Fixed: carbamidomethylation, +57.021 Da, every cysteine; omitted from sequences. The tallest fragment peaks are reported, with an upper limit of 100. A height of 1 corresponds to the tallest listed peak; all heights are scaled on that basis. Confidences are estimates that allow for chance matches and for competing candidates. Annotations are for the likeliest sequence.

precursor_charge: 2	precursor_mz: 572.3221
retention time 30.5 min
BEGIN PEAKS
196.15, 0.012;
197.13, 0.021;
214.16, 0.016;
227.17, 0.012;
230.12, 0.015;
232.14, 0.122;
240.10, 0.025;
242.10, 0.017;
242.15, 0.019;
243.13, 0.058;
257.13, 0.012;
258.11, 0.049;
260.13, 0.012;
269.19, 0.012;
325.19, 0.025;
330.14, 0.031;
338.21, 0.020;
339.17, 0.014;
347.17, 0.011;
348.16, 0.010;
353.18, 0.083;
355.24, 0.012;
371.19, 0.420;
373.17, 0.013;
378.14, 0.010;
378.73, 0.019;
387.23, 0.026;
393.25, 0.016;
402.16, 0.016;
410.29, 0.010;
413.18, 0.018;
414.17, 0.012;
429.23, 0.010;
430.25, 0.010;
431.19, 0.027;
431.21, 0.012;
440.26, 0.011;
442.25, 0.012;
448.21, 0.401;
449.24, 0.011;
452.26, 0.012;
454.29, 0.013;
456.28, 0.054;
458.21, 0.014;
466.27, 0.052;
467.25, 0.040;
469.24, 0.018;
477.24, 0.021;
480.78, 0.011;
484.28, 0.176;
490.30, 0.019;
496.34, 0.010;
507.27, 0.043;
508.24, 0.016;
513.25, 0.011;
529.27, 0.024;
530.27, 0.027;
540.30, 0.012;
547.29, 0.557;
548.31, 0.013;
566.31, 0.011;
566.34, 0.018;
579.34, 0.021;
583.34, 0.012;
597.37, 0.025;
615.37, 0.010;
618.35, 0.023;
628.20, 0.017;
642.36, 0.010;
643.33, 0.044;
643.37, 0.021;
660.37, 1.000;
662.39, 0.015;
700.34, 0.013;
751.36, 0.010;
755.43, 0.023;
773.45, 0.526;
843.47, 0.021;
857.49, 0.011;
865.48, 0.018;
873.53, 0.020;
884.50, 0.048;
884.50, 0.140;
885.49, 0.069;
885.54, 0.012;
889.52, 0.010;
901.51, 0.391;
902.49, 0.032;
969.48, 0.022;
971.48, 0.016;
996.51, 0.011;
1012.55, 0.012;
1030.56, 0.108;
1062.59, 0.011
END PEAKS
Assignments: y2 at 232.14 | y3 at 347.17 | y4 at 448.21 | y5 at 547.29 | y6 at 660.37 | y7 at 773.45 | y7 2+ at 387.23 | y8 at 901.51 | y9 at 1030.56 | b2 at 243.13 | b3 at 371.19 | b4 at 484.28 | b5 at 597.37 | y3-NH3 at 330.14 | y4-NH3 at 431.19 | y5-H2O at 529.27 | y5-NH3 at 530.27 | y6-H2O at 642.36 | y6-NH3 at 643.33 | y7-H2O at 755.43 | y8-NH3 at 884.50 | y8-H2O 2+ at 442.25 | y9-H2O at 1012.55 | y9-NH3 2+ at 507.27 | b3-H2O at 353.18 | b4-H2O at 466.27 | b4-NH3 at 467.25 | b5-H2O at 579.34 | int(QI-CO) at 214.16 | int(EQ-CO) at 230.12 | int(EQ-H2O) at 240.10 | int(QI) at 242.15 | int(EQ) at 258.11 | int(QIL) at 355.24 | int(VTDG) at 373.17
What it could be: {"IEQILVTDGR": "99%"}
Precursor mass error: +0.1 ppm
Cleavages seen: 8 of 9

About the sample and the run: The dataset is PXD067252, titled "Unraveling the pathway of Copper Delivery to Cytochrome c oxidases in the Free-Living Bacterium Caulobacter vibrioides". Organism of origin: Caulobacter vibrioides NA1000. Sample details: strain: NA1000; material: whole cells. The digestion used trypsin. Recorded on timsTOF Pro.